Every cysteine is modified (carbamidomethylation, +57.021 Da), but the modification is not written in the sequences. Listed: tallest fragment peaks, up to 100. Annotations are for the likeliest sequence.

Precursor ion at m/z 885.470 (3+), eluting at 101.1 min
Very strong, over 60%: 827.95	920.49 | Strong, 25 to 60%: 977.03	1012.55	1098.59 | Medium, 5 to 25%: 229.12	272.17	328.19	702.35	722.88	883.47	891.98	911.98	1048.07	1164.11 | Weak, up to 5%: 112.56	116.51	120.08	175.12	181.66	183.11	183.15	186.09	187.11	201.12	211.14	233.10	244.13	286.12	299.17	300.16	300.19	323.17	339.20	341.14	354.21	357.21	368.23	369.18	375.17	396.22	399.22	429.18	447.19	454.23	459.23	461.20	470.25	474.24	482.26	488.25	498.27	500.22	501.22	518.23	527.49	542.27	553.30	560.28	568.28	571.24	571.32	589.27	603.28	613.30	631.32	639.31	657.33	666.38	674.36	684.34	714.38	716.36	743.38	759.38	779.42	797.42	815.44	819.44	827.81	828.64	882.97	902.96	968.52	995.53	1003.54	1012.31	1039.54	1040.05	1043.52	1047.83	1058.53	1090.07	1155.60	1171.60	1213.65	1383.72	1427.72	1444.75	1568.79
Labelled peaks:
120.08 → imm F
175.12 → y1
183.15 → PL-CO internal
186.09 → GQ internal
201.12 → a2
211.14 → PL internal
229.12 → b2
233.10 → MT internal
244.13 → TAA internal
272.17 → y2
299.17 → LGQ internal
300.19 → a3
328.19 → b3
339.20 → QPL internal
357.21 → TAAL internal
375.17 → MTAA internal
396.22 → LGQP internal
399.22 → LPST internal
447.19 → DVMT internal
459.23 → b4
498.27 → y4
542.27 → b5-H2O
560.28 → b5
613.30 → b6-H2O
631.32 → b6
674.36 → y12(2+)
684.34 → b7-H2O
702.35 → b7
714.38 → y13-NH3(2+)
722.88 → y13(2+)
779.42 → y14(2+)
797.42 → b8-H2O
815.44 → b8
819.44 → y15-NH3(2+)
827.95 → y15(2+)
882.97 → y16-H2O(2+)
883.47 → y16-NH3(2+)
891.98 → y16(2+)
911.98 → y17-NH3(2+)
920.49 → y17(2+)
968.52 → y18-NH3(2+)
977.03 → y18(2+)
1003.54 → y19-H2O(2+)
1012.55 → y19(2+)
1043.52 → y9-NH3
1048.07 → y20(2+)
1090.07 → y21-NH3(2+)
1098.59 → y21(2+)
1155.60 → y22-NH3(2+)
1164.11 → y22(2+)
1213.65 → y23(2+)
1427.72 → y13-NH3
1444.75 → y13
Leading candidate: LDVMTAALGQPLPSTVATFSRPEPR
Est. probability: 0.99
Modifications: none; Explained intensity: 85%; Cleavages seen: 15 of 24; Protein: Anthranilate synthase component 1 (trpE, P9WFX3); Protein positions: 202-226; Taxon: Mycobacterium tuberculosis; Observed mass: 2653.388 Da

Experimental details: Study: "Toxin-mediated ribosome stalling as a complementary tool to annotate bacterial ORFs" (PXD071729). The sample was taken from Mycobacterium tuberculosis H37Rv. Cleavage enzyme: trypsin. Data were collected on Orbitrap Eclipse.